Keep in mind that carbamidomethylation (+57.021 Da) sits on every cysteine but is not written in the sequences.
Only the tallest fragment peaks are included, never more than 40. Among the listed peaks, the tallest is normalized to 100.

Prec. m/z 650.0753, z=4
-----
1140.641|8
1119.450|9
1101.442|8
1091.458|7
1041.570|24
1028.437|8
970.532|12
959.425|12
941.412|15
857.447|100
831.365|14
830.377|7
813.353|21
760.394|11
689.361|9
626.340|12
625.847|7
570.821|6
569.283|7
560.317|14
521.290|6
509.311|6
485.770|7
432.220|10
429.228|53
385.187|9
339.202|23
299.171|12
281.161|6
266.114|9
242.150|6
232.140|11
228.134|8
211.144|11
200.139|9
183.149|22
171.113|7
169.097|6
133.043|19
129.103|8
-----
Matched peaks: 232.14 -> y2 +GR; 432.22 -> y4 +AE; 560.32 -> y5 +K; 689.36 -> y6 +E; 760.39 -> y7 +A; 857.45 -> y8 +P; 429.23 -> y8++; 970.53 -> y9 +L; 485.77 -> y9++; 1041.57 -> y10 +A; 521.29 -> y10++; 1140.64 -> y11 +V; 570.82 -> y11++; 831.37 -> b7; 959.43 -> b8 +Q; 1119.45 -> b9 +C; 625.85 -> y12-H2O++; 626.34 -> y12-NH3++; 266.11 -> b3-H2O; 569.28 -> b5-H2O; 813.35 -> b7-H2O; 941.41 -> b8-H2O; 1101.44 -> b9-H2O; 1091.46 -> a9; 169.10 -> int(PA); 171.11 -> int(VA); 183.15 -> int(PL-CO); 200.14 -> int(KA); 211.14 -> int(PL); 228.13 -> int(QV); 242.15 -> int(LQ); 299.17 -> int(QVA); 339.20 -> int(PLQ); 509.31 -> int(PLQVA); 133.04 -> imm C(cam)
Proposed peptides:
  EGPFREDQCPLQVALPAEKAEGR, probability 0.99
Modified residues: only the fixed ones; Matched intensity: 93%; Cleavages seen: 12 of 22; Measured neutral mass: 2596.272 Da; Residues whose order the peaks leave open: E1-D7, P10-Q12, A20-E21, G22-R23

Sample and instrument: Fragmentation type: HCD. The peptides are synthetic standards.